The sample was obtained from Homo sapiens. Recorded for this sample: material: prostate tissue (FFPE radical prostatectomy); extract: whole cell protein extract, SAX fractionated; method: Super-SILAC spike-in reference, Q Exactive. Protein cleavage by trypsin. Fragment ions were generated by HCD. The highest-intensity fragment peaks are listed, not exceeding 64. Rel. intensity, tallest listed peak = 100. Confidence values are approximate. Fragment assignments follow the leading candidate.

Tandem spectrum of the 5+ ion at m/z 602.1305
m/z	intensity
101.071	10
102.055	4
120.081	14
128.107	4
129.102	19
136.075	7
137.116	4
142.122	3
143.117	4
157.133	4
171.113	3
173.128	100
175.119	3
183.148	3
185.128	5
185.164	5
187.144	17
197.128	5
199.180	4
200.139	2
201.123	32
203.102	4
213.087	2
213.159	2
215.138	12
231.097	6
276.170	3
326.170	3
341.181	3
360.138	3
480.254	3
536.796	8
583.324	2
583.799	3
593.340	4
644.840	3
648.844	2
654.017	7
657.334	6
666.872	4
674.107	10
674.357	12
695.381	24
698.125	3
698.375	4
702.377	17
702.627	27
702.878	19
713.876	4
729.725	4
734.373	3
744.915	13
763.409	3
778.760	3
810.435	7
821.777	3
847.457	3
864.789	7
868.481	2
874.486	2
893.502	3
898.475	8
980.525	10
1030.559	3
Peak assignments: 175.119 -> y1; 480.254 -> y9(2+); 536.796 -> y10(2+); 593.340 -> y11(2+); 666.872 -> y12(2+); 695.381 -> y13(2+); 744.915 -> y14(2+); 810.435 -> y15(2+); 874.486 -> y16(2+); 583.324 -> y16(3+); 980.525 -> y18(2+); 654.017 -> y18(3+); 778.760 -> y21(3+); 821.777 -> y22(3+); 864.789 -> y23(3+); 898.475 -> y24(3+); 201.123 -> b2; 702.377 -> b19(3+); 173.128 -> a2; 143.117 -> int IG-CO; 171.113 -> int IG; 185.164 -> int VI-CO; 187.144 -> int IT-CO; 197.128 -> int VP; 203.102 -> int TE-CO; 213.087 -> int PD; 213.159 -> int VI; 215.138 -> int IT; 231.097 -> int TE; 276.170 -> int FK; 341.181 -> int PDK; 360.138 -> int TEE; 101.071 -> immonium Q; 102.055 -> immonium E; 120.081 -> immonium F
Interpretation: TVITEEFKVPDKMVGFIIGRGGEQISR
Assignment confidence: secure
Modifications: none
Chemical formula: C134H220N36O40S
Calculated mass: 3005.6008 Da
Mass error: +5.1 ppm
Source protein: Far upstream element-binding protein 3 (FUBP3, Q96I24)
Protein positions: 76-102
Organism: Homo sapiens
Residues the ladder does not order: T1-V2, F7-V9, P10-D11, R20-S26